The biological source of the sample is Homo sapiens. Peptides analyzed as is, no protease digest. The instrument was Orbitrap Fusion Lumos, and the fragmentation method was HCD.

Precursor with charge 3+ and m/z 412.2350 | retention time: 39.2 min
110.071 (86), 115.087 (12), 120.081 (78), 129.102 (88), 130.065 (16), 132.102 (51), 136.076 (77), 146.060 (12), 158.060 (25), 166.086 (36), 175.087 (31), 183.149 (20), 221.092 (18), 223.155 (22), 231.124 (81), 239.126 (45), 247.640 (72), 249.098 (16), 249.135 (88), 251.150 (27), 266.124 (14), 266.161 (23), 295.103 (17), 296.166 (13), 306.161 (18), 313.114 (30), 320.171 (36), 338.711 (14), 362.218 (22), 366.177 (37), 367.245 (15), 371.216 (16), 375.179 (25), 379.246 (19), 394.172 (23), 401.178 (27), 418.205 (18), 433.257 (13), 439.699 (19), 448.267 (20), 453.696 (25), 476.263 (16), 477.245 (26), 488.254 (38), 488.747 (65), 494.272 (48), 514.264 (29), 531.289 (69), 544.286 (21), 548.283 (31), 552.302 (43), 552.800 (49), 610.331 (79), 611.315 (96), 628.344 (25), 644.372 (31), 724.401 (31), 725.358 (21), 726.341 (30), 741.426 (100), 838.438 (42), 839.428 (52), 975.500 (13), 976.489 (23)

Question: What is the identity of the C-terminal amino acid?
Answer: Leucine or isoleucine, L/I.

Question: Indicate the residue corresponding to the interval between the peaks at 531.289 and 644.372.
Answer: Measured gap 113.083 versus residue mass 113.084: a match to leucine or isoleucine (L/I).

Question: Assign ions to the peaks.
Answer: 741.426 is y6; 249.135 is b2-NH3; 110.071 is H immonium; 610.331 is int PIREN; 247.640 is b4^2; 531.289 is y4; 839.428 is y7-NH3; 132.102 is y1; 552.800 is b9^2 13C; 494.272 is b4; 239.126 is b4-NH3^2; 552.302 is b9^2; 838.438 is y7-H2O; 366.177 is int HLD; 724.401 is y6-NH3; 644.372 is y5; 514.264 is y4-NH3; 477.245 is b4-NH3; 266.161 is b2; 362.218 is b3-NH3; 379.246 is b3; 371.216 is y6^2; 476.263 is b4-H2O; 367.245 is int PIR; 296.166 is b5^2

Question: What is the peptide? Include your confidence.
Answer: KHLDPIRENL (99%)

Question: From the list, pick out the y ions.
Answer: y1, y4, y5 and y6.